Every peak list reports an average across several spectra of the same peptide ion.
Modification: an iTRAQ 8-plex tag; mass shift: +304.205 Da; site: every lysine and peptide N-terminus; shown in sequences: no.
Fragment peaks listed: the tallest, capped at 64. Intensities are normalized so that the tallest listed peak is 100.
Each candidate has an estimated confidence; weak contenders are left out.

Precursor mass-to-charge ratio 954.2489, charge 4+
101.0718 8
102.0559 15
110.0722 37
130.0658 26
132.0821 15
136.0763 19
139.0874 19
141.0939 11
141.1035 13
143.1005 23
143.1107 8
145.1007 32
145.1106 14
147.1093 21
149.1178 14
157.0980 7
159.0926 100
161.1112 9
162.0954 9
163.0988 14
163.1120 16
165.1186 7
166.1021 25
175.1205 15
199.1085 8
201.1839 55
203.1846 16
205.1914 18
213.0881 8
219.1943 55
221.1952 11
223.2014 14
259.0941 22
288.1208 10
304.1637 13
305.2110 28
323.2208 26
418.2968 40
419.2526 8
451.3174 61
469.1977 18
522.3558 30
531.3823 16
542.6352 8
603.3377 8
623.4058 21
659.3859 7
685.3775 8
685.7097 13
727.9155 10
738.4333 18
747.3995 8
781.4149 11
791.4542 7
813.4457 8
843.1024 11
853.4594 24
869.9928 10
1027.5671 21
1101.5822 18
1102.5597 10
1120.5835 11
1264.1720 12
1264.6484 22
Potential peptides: {"LIGFYDHN[Deamidated]GISIDGKTEGWFTDDTAK": "very likely"}
Chemical formula: C152[13C]21H261N40[15N]3O53
Share of listed intensity explained: 39%
Backbone bonds with an ion: 10 of 25
Order not fixed by the main ion series: G3-K15, T16-G18, F20-T21
Peak labels: y1 at 451.32, y2 at 522.36, y3 at 623.41, y4 at 738.43, y5 at 853.46, y7 at 1101.58, b1 at 418.30, b2 at 531.38, b15^3 at 747.40, b18^2 at 1264.17, b18^3 at 843.10, internal TEG at 288.12, imm. E at 102.06, imm. H at 110.07, imm. Y at 136.08, imm. W at 159.09, whole tag at 305.21

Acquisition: The material is from Escherichia coli. Tandem mass spectra were obtained by HCD.